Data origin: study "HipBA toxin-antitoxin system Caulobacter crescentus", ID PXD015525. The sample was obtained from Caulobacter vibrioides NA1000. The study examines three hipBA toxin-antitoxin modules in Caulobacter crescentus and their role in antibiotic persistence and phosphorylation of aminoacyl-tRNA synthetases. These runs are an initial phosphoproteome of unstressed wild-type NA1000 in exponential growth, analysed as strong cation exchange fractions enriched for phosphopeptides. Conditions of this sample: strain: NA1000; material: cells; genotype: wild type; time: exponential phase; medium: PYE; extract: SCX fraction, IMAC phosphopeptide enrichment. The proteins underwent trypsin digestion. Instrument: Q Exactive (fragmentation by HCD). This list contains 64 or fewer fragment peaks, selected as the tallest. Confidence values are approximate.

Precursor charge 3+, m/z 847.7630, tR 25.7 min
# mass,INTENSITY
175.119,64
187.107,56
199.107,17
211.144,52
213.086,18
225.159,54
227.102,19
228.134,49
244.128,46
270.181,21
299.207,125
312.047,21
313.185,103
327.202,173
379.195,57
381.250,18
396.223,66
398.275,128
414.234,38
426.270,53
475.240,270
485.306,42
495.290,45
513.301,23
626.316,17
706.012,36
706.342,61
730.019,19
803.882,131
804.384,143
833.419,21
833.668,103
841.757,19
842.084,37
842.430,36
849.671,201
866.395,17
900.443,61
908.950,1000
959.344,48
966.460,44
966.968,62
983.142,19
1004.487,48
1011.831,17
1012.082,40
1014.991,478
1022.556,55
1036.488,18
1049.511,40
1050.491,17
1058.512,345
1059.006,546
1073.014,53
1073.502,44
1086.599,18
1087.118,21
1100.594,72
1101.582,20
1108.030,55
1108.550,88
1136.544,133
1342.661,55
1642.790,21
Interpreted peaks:
mz,ion
175.119,y1 +R
475.240,y3 +HY
626.316,y10(2+)
803.882,y13(2+) +PEE
908.950,y15(2+) +PL
966.460,y16(2+) +D
1014.991,y17(2+) +P
1058.512,y18(2+) +S
1108.030,y19(2+) +V
1136.544,y20(2+) +G
270.181,b3 +VGI
327.202,b4 +G
426.270,b5 +V
513.301,b6 +S
900.443,y15-17(2+)
495.290,b6-18
299.207,a4
398.275,a5
485.306,a6
841.757,p-18(3+)
842.084,p-17(3+)
187.107,int(VS)
199.107,int(PE-28)
211.144,int(PL)
213.086,int(PD)
227.102,int(PE)
228.134,int(GIG)
244.128,int(GVS)
804.384,y13(2+)+i
966.968,y16(2+)+i
1059.006,y18(2+)+i
Proposed peptide: VGIGVSPDPLPEEGLFTRSDHYR
Match probability: 0.90
Calculated mass: 2540.2660 Da; Neutral mass: 2540.267 Da; Residues the ladder does not order: V1-I3, P9-L10, P11-E13, G14-D20, H21-Y22